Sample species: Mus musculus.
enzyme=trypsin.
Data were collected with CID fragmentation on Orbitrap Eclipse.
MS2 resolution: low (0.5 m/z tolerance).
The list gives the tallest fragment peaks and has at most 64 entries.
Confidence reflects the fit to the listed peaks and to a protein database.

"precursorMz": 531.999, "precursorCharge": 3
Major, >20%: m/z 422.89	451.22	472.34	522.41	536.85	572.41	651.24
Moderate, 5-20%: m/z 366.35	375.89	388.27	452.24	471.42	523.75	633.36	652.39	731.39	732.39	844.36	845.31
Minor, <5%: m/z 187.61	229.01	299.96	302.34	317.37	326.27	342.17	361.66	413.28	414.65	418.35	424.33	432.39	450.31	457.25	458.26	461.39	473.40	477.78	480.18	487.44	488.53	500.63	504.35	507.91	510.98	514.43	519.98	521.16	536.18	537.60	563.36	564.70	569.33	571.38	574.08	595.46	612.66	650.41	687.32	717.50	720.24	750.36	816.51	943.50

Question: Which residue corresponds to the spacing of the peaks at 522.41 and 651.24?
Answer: They sit 128.83 apart, and that matches glutamate (E) (residue mass 129.04).

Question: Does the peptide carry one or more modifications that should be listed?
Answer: Yes. On the peptide: a TMTpro tag on the N-terminus and a TMTpro tag on K9.

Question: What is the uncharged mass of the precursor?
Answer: Result 1592.975 Da; calc: (m/z − 1.00728) × 3.

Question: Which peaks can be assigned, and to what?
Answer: y3²⁺ = 326.27 | b4²⁺ = 366.35 | y4²⁺ = 375.89 | b5²⁺ = 422.89 | y5²⁺ = 432.39 | y1 = 451.22 | y1 isotope = 452.24 | b6²⁺ = 472.34 | y2 = 522.41 | b7²⁺ = 536.85 | b8²⁺ = 572.41 | y3-H2O = 633.36 | y3 = 651.24 | y3 isotope = 652.39 | b4 = 731.39 | y4 = 750.36 | b5 = 844.36 | b5 isotope = 845.31 | b6 = 943.50

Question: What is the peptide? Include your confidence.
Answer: [TMTpro]-INAQLVEAK[TMTpro]
Est. probability: 0.99